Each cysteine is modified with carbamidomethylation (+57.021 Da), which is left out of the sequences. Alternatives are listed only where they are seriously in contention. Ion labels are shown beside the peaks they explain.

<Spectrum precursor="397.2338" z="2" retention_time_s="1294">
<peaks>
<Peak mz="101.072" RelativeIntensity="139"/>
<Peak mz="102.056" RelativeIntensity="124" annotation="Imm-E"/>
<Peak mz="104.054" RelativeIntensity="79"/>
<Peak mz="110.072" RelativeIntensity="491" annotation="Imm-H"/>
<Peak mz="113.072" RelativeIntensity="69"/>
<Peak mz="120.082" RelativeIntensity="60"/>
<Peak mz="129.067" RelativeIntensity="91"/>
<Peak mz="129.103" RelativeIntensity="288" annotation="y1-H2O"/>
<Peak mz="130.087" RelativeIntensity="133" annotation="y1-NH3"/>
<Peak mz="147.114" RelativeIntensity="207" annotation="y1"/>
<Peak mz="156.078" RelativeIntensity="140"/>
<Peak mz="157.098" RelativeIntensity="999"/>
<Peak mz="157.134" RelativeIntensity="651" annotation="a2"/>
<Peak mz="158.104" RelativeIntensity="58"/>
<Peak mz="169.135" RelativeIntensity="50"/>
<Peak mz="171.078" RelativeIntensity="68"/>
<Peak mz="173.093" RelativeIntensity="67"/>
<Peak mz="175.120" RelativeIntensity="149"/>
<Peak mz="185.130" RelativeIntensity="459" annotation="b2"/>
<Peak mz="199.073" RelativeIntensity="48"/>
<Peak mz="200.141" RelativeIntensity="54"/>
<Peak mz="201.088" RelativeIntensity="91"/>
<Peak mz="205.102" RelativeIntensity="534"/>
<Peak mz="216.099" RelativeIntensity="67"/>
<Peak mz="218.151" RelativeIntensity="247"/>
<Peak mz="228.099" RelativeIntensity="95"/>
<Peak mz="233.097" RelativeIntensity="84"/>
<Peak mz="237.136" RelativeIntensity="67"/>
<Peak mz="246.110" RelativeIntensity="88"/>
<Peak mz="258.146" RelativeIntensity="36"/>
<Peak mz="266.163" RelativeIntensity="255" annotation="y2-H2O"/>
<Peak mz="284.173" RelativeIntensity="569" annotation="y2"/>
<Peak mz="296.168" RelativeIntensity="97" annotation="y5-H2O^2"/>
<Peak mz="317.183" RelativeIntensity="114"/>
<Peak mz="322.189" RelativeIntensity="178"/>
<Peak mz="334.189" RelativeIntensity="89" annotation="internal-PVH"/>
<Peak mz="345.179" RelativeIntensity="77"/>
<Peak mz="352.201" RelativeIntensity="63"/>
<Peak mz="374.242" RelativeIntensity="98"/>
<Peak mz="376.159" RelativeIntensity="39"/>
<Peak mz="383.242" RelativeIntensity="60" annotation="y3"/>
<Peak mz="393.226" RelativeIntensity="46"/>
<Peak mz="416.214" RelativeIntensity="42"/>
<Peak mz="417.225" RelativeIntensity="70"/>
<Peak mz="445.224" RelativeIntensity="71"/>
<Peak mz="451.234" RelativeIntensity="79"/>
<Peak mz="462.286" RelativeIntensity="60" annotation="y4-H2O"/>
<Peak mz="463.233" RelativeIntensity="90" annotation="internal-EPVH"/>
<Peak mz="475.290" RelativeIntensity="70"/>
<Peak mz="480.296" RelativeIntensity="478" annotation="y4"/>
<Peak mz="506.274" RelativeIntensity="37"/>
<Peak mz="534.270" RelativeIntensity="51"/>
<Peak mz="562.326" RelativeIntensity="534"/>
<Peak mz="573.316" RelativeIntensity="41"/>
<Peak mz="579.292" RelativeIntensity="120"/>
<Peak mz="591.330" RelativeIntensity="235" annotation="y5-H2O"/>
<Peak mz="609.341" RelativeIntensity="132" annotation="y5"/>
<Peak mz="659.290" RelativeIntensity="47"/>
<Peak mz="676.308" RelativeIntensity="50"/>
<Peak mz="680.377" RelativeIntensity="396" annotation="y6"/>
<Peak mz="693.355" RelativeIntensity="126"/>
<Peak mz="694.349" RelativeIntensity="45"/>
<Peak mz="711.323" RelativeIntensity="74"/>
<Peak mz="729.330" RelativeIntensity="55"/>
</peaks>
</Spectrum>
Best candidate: LAEPVHK [99%]
PTMs: none
Chemical formula: C36H60N10O10
Bonds covered: 6 of 6
Measured neutral mass: 792.453 Da

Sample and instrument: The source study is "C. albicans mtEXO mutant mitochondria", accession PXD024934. Source species: Candida albicans. Isolated mitochondria; filter-aided sample preparation with trypsin digestion on 30 kDa spin filters; LC-MS/MS on an LTQ Orbitrap Elite. Recorded for this sample: material: isolated mitochondria; extract: FASP trypsin digest. Proteolysis: trypsin. The fragmentation method was HCD, and the measurements were made on LTQ Orbitrap Elite.